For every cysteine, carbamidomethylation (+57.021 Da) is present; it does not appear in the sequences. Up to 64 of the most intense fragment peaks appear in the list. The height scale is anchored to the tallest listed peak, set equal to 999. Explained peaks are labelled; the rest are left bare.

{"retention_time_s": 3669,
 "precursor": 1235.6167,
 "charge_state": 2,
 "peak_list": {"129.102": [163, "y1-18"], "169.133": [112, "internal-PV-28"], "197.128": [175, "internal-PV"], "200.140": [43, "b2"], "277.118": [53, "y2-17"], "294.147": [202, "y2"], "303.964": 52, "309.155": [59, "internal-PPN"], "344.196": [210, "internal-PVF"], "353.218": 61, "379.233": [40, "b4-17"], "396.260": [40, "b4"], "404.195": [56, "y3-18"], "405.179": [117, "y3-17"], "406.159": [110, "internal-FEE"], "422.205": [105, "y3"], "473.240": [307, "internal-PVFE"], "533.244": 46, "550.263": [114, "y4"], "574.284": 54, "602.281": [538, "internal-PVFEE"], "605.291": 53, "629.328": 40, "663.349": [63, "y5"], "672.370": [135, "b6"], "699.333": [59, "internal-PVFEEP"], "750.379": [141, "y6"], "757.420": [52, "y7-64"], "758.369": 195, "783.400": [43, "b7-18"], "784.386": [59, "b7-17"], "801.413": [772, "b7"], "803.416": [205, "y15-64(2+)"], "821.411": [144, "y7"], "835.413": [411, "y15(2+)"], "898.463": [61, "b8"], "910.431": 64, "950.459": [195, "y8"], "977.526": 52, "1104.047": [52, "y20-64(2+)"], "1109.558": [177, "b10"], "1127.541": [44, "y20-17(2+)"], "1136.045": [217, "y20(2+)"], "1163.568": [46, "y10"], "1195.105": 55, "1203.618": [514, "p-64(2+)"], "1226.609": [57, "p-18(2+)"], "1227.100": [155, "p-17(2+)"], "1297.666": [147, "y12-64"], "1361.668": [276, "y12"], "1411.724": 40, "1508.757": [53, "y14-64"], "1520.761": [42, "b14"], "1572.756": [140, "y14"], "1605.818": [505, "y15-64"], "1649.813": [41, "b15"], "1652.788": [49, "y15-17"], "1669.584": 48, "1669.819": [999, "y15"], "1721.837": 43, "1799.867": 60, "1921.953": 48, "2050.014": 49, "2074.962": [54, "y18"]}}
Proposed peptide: AKPVFEEPPNPTNVEASLQQM[+15.9949]K, probability 99%
Modifications: oxidation on M21; Elemental formula: C108H172N28O36S; Monoisotopic mass: 2469.2210 Da; Intensity explained: 90%; Neutral mass: 2469.219 Da; Order not shown by the fragments: A1-K2, P3-V4, F5-E6, P9-N10, P11-T12, N13-V14, M21-K22

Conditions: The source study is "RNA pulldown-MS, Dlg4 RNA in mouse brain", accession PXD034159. The sample derives from Mus musculus. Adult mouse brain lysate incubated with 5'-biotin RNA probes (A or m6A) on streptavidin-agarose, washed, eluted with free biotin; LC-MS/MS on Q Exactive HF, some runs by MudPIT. Experimental condition: material: brain lysate; extract: RNA pulldown eluate (biotin elution). The digest was prepared with trypsin. Instrument for these spectra: Q Exactive HF.